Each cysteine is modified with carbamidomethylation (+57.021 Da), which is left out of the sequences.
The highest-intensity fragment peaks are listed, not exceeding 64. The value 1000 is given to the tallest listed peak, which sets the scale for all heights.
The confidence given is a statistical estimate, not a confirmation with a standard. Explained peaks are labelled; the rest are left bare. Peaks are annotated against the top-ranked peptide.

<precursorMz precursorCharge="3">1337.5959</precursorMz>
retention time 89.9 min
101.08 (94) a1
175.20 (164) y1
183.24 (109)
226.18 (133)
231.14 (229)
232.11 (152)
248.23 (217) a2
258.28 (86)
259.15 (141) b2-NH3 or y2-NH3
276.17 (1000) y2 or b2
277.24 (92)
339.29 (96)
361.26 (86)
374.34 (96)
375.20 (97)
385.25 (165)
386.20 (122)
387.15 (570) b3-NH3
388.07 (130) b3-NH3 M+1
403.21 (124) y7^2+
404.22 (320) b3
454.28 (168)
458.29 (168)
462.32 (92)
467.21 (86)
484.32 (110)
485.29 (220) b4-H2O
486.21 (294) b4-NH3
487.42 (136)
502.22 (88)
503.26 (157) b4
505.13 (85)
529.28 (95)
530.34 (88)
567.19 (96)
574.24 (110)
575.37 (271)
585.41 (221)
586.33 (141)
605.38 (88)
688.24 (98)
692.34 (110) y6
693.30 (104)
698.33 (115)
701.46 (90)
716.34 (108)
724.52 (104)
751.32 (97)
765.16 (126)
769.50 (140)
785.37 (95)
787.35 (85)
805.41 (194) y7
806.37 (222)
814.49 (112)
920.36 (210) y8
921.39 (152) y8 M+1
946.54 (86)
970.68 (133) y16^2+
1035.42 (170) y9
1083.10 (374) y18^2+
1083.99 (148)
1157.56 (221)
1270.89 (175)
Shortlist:
1) QFQVFNDQNTSSYSAEPQLDVNYYHN[Deamidated]DLGPFDTR [likely, 70%]
2) QFQVFNDQNTSSYSAEPQLDVN[Deamidated]YYHNDLGPFDTR [long shot, 5%]
3) QFQVFNDQNTSSYSAEPQ[Deamidated]LDVNYYHNDLGPFDTR [long shot, 5%]

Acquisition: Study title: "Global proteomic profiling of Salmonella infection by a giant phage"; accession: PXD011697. Experimental condition: organism: Salmonella enterica serovar Typhimurium; material: cells; medium: M9CA medium with glucose. Proteins were cut into peptides with trypsin. Acquired on Orbitrap Fusion Lumos. Expect fragment mass errors of up to 0.5 m/z.